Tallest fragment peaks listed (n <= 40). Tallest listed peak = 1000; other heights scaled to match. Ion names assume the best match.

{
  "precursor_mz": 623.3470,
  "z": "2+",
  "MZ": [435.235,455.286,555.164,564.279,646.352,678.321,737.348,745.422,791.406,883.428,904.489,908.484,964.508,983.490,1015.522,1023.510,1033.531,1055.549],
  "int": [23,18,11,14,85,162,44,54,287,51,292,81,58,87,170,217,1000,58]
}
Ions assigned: 435.235 -> y3 +YPR, 564.279 -> y4 +E, 678.321 -> y5 +N, 791.406 -> y6 +I, 904.489 -> y7 +I, 1033.531 -> y8 +E, 455.286 -> b4, 1015.522 -> y8-H2O
Putative IDs:
1. IVEIINEYPR 99%
Modifications: none
Formula: C57H92N14O17
Calculated monoisotopic mass: 1244.6765 Da
Explained intensity: 72%
Cleavages seen: 6 of 9
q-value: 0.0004
Protein's organism: Clostridioides difficile
Precursor neutral mass: 1244.679 Da

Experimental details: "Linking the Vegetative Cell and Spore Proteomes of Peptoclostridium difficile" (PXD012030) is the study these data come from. Sample: Clostridioides difficile 630. Sample details: strain: 630; method: 15N metabolic labelling; ZIC-HILIC fractionation; nanoLC FT-ICR MS/MS. Proteins were proteolysed with trypsin.